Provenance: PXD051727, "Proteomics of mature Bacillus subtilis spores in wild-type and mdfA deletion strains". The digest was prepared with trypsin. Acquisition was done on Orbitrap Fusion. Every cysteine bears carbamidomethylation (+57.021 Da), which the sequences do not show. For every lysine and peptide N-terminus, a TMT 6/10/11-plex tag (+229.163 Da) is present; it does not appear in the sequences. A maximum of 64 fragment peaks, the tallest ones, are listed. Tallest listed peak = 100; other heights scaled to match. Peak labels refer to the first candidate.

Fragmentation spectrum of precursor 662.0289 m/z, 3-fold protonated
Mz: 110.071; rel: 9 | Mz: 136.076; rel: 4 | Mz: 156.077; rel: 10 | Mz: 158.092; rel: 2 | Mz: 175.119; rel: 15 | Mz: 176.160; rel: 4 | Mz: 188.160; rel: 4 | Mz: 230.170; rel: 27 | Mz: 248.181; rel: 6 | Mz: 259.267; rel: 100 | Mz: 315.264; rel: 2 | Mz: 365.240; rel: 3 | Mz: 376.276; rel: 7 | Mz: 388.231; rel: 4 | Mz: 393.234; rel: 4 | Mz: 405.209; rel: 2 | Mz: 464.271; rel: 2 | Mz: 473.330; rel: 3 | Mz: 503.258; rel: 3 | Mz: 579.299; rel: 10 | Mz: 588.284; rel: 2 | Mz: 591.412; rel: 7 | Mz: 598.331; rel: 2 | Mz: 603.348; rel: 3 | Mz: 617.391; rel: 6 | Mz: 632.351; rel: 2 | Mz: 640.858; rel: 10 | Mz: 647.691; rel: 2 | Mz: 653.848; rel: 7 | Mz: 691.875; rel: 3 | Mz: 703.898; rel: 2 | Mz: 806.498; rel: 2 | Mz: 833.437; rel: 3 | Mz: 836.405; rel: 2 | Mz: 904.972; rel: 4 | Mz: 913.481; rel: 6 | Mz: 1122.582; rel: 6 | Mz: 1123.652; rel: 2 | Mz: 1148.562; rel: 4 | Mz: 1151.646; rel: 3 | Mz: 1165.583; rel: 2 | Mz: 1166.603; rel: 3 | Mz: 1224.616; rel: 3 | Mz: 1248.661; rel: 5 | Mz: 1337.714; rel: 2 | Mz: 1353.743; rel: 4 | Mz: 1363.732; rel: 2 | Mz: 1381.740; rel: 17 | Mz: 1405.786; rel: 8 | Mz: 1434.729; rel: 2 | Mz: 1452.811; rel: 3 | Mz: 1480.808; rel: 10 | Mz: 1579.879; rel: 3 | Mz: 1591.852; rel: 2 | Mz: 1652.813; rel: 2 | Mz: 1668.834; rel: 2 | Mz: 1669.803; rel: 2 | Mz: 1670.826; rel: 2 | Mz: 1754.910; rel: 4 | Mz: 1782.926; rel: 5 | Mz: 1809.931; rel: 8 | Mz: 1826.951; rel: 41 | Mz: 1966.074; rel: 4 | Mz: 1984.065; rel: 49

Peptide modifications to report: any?
No, nothing to report.

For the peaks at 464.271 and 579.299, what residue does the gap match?
The step is 115.028; aspartate (D) has residue mass 115.027 and matches it.

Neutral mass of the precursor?
Neutral mass: 1983.065 Da; formula: (m/z − 1.00728) × 3.

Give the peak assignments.
175.119: y1 +R; 405.209: y3 +TE; 603.348: y5 +VV; 833.437: y7 +TE; 1405.786: y10 +NTK; 1591.852: y12 +AD; 393.234: b1 +Y; 464.271: b2 +A; 579.299: b3 +D; 1151.646: b6 +NTK; 1381.740: b8 +TE; 1480.808: b9 +V; 1579.879: b10 +V; 158.092: y1-17; 1363.732: b8-18; 365.240: a1; 1123.652: a6; 1353.743: a8; 1452.811: a9; 1984.065: precursor; 136.076: immonium Y; 230.170: whole tag

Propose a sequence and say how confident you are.
  YADNTKTEVVTER (very high)

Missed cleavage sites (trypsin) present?
The count is 1, after K6.

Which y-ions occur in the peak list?
y1, y3, y5, y7, y10 and y12.

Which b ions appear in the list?
b1, b2, b3, b6, b8, b9 and b10.

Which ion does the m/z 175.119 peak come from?
m/z 175.119, ion y1, the last residue (R), charge 1+.